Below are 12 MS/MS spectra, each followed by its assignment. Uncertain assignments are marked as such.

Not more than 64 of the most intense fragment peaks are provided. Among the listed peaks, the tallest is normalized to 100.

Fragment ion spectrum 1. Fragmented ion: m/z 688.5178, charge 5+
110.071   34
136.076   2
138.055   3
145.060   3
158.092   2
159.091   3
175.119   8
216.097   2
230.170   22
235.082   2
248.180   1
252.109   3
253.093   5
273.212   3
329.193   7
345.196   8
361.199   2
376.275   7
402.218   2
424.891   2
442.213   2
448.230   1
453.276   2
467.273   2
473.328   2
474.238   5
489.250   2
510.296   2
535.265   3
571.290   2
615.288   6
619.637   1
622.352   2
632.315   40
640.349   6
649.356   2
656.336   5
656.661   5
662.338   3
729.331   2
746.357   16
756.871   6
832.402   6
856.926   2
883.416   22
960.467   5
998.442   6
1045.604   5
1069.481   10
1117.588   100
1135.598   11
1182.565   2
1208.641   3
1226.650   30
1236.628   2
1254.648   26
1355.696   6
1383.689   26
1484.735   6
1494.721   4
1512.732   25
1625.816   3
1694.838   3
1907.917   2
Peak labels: {"y1 +R": 175.12, "y2 +W": 361.20, "y3 +S": 448.23, "y4 +S": 535.27, "y5 +P": 632.32, "y6 +N": 746.36, "y7 +H": 883.42, "y7^2": 442.21, "y8 +D": 998.44, "y9 +A": 1069.48, "y10 +L": 1182.57, "b1 +[TMT6plex]-D": 345.20, "b2 +G": 402.22, "b3 +S": 489.25, "b5^2 +SK[TMT6plex]": 467.27, "y1-17": 158.09, "y5-17": 615.29, "y6-17": 729.33, "b7-98": 1117.59, "b8-98": 1254.65, "b9-98": 1383.69, "b10-98": 1512.73, "b10-98^2": 756.87, "b11-98": 1625.82, "b12-98^2": 856.93, "int. GS": 145.06, "int. TN": 216.10, "int. HN": 252.11, "int. DH": 253.09, "imm(H)": 110.07, "imm(W)": 159.09, "cleaved tag": 230.17}
Leading candidate: [TMT6plex]-DGSSK[TMT6plex]S[Phospho]DHEELSGSSTNLADHNPSSWR [0.80]; alternatively [TMT6plex]-DGSS[Phospho]K[TMT6plex]SDHEELSGSSTNLADHNPSSWR [0.20]
Localization is not certain.

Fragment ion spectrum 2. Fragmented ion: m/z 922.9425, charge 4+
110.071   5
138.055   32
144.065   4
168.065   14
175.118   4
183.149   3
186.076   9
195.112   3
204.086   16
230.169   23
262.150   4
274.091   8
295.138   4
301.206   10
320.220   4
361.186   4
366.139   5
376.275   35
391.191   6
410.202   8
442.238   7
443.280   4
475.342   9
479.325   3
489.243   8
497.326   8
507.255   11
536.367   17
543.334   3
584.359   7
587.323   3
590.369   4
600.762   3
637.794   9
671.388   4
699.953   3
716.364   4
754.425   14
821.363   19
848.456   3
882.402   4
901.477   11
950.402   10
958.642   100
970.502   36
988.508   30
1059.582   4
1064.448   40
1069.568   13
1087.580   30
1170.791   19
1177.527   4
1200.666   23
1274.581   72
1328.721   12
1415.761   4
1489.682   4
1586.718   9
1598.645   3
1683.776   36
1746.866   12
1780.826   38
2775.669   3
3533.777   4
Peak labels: {"y1 +R": 175.12, "y2 +S": 262.15, "y3 +E": 391.19, "y7": 821.36, "y8 +E": 950.40, "y9 +N": 1064.45, "y10 +L": 1177.53, "y11 +P": 1274.58, "y11^2": 637.79, "y13 +SQ": 1489.68, "y14 +P": 1586.72, "y15 +P": 1683.78, "y16 +P": 1780.83, "b1 +[TMT6plex]-A": 301.21, "b3 +PV": 497.33, "b4 +S": 584.36, "b5 +S": 671.39, "b7 +TE": 901.48, "b8 +S": 988.51, "b9 +V": 1087.58, "b10 +I": 1200.67, "b11 +Q": 1328.72, "b12 +S": 1415.76, "y16-17^2": 882.40, "b6-18": 754.43, "b8-18": 970.50, "b9-18": 1069.57, "a9": 1059.58, "int. PP": 195.11, "int. PPSQ": 410.20, "int. PPPSQ": 507.26, "cleaved tag": 230.17}
Leading candidate: [TMT6plex]-APVSSTESVIQSNT[Phospho]PTPPPSQPLNETAEEESR [0.65]; alternatively [TMT6plex]-APVSSTESVIQSNTPT[Phospho]PPPSQPLNETAEEESR [0.30]
Localization is not certain.

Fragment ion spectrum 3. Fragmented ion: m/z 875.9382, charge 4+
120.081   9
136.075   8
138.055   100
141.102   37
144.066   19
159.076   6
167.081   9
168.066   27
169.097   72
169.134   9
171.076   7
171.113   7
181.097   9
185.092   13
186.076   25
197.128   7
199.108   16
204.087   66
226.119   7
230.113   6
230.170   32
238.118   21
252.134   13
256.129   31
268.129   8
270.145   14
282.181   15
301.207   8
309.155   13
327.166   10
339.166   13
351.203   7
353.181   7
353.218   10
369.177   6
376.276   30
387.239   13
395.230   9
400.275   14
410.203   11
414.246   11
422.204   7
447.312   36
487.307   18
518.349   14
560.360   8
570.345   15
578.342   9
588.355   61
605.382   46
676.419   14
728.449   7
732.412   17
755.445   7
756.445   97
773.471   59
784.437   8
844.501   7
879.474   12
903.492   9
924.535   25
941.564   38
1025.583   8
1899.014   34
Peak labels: {"y4": 414.25, "y9": 903.49, "b4": 588.36, "b6 +SG": 732.41, "b7 +F": 879.47, "b4-18": 570.35, "a4": 560.36, "imm(F)": 120.08, "imm(Y)": 136.08, "cleaved tag": 230.17}
Leading candidate: [TMT6plex]-TSLGSGFGSPSVTDPRPLNPSAY[Phospho]SSTTLPAAR [0.35]; alternatively [TMT6plex]-TSLGSGFGS[Phospho]PSVTDPRPLNPSAYSSTTLPAAR [0.25]
Localization is not certain.

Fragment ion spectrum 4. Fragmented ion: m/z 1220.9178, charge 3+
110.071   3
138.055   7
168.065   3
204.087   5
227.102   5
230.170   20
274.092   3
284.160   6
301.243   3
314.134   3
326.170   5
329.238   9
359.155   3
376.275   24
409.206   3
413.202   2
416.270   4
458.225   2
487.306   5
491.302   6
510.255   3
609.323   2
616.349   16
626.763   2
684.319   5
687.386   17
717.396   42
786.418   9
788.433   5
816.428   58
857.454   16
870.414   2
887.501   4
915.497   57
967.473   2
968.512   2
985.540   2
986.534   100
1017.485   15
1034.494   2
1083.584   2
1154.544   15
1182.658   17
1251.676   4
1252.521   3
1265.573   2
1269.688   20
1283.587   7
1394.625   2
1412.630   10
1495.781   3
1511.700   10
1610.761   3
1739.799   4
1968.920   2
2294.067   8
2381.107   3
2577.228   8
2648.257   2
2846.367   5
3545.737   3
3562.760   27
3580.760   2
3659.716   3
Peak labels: {"y1 +K[TMT6plex]": 376.28, "y2 +D": 491.30, "y4 +PE": 717.40, "y8": 1252.52, "y8^2": 626.76, "b1 +[TMT6plex]-V": 329.24, "b2 +S": 416.27, "b3 +A": 487.31, "b4 +E": 616.35, "b5 +A": 687.39, "b6 +E": 816.43, "b7 +V": 915.50, "b8 +A": 986.53, "b9 +P": 1083.58, "b10 +V": 1182.66, "b11 +S": 1269.69, "b13 +PE": 1495.78, "y5-98": 786.42, "y6-98": 857.45, "y7-98": 1017.49, "y8-98": 1154.54, "y9-98": 1283.59, "y10-98": 1412.63, "y11-98": 1511.70, "y12-98": 1610.76, "y13-98": 1739.80, "y13-98^2": 870.41, "y15-98": 1968.92, "y16-98^2": 1034.49, "y18-98": 2294.07, "y19-98": 2381.11, "y21-98": 2577.23, "y22-98": 2648.26, "b11-18": 1251.68, "b25-98": 2846.37, "a1": 301.24, "a6": 788.43, "a7": 887.50, "int. PE": 227.10, "int. PVS": 284.16, "int. SPE": 314.13, "int. PEV": 326.17, "int. TQE": 359.16, "int. VSPE": 413.20, "int. EVTQ": 458.23, "int. PVSPE": 510.26, "int. PVSPEV": 609.32, "int. PEVTQE": 684.32, "imm(H)": 110.07, "cleaved tag": 230.17}
Leading candidate: [TMT6plex]-VSAEAEVAPVSPEVTQEVVEEHC[Carbamidomethyl]AS[Phospho]PEDK[TMT6plex] [0.99]

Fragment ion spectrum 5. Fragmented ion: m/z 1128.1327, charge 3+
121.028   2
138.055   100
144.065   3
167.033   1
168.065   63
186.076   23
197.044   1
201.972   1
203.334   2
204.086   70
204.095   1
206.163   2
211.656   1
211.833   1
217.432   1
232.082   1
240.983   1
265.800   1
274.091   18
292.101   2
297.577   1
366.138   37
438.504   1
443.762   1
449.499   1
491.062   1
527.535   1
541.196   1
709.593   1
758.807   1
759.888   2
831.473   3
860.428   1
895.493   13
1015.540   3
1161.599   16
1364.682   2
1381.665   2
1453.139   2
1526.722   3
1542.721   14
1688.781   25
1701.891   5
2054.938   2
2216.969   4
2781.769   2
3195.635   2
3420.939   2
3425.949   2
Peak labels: none
Leading candidate: unknown

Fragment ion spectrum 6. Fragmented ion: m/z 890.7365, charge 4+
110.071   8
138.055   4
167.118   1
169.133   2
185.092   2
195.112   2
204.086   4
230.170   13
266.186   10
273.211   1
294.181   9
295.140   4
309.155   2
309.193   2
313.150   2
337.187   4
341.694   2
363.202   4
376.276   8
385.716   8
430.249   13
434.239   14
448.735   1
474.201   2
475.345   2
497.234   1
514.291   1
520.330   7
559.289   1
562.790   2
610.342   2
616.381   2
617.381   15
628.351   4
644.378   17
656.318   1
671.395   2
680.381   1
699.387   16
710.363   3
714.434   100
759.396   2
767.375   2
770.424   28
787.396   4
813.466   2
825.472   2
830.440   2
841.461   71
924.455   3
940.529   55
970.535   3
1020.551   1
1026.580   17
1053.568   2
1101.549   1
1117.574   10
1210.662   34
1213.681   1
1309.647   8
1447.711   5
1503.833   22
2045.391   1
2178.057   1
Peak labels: none
Leading candidate: not identified

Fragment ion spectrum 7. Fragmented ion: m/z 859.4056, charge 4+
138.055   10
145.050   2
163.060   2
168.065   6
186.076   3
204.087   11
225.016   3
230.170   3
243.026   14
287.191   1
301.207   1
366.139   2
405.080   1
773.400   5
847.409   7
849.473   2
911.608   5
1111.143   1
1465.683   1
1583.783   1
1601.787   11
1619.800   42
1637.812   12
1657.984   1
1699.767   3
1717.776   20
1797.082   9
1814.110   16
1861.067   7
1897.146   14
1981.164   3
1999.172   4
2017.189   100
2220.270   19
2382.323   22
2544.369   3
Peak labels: none
Leading candidate: no confident match

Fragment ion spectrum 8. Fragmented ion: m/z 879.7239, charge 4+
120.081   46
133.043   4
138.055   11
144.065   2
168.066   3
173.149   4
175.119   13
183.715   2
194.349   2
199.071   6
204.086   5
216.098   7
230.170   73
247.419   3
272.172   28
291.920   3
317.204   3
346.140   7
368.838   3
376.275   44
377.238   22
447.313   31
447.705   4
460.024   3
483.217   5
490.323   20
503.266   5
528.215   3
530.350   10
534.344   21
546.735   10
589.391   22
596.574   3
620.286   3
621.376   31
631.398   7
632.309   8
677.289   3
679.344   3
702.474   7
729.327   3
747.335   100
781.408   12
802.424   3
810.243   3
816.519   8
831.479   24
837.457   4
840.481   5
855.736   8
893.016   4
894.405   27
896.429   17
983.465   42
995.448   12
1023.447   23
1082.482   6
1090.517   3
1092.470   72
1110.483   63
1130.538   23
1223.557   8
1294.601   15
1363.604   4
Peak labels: {"y1 +R": 175.12, "y2 +P": 272.17, "b1 +[TMT6plex]-F": 377.24, "b2 +I": 490.32, "b3 +V": 589.39, "b4 +L": 702.47, "b5 +N": 816.52, "imm(F)": 120.08, "cleaved tag": 230.17}
Leading candidate: [TMT6plex]-FIVLNSLNQNAK[TMT6plex]PEGPEQAELGRLS[Phospho]PR [0.65]; alternatively [TMT6plex]-FIVLNS[Phospho]LNQNAK[TMT6plex]PEGPEQAELGRLSPR [0.25]
Localization is not certain.

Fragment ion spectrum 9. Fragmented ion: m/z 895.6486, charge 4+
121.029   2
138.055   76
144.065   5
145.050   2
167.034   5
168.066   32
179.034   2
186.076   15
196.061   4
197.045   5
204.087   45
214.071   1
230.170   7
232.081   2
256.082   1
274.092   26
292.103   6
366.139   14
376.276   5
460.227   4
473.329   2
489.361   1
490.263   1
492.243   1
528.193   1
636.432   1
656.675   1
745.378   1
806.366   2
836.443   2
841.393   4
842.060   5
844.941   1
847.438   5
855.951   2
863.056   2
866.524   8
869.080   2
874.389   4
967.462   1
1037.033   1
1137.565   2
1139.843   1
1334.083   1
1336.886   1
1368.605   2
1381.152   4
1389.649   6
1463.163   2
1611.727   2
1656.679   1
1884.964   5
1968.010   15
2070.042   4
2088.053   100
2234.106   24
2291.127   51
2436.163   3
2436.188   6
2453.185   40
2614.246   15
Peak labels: none
Leading candidate: no reliable match

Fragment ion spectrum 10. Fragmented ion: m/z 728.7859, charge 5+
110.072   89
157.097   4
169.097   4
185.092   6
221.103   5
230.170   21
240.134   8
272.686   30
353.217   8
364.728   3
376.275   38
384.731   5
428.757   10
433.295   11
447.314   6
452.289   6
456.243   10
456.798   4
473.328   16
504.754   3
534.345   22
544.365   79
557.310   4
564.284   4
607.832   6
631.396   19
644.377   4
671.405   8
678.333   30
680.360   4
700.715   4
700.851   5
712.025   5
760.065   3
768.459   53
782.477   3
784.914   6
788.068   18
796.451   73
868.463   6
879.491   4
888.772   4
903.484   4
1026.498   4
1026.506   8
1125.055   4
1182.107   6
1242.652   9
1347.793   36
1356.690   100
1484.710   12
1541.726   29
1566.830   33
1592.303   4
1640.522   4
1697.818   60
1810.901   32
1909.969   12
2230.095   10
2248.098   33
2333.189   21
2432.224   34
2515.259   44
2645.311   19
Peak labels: none
Leading candidate: unassigned

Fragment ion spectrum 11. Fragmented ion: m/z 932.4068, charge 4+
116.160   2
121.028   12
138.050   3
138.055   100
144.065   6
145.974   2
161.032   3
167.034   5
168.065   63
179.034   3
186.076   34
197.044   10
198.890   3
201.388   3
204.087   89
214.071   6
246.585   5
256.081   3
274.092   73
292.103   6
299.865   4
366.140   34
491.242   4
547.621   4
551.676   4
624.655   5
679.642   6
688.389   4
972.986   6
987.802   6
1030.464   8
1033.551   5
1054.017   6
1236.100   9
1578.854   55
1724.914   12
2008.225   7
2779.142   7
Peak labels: none
Leading candidate: no peptide assigned

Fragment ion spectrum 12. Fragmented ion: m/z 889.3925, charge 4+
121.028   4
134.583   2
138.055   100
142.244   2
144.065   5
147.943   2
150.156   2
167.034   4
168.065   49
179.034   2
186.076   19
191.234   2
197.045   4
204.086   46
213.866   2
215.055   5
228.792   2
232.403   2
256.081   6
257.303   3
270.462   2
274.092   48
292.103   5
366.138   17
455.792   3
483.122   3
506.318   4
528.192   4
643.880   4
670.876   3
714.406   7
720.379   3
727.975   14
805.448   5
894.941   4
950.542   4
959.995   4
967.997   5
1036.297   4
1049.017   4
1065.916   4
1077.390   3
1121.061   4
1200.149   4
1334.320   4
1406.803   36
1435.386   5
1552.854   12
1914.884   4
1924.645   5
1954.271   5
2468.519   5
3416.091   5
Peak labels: none
Leading candidate: no reliable match

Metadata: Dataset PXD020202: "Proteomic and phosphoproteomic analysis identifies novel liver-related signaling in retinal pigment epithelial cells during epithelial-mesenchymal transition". Species sampled: Homo sapiens. Urea lysis, reduction/alkylation, trypsin digestion, TMT 10-plex labelling, high-pH reversed-phase fractionation (24 global, 12 Fe3+-IMAC phospho fractions), nano C18 LC on Q Exactive, data-dependent HCD top 12. For digestion, trypsin was used. The instrument used was Q Exactive. Charge deconvolution was applied to those fragments whose charge was readable.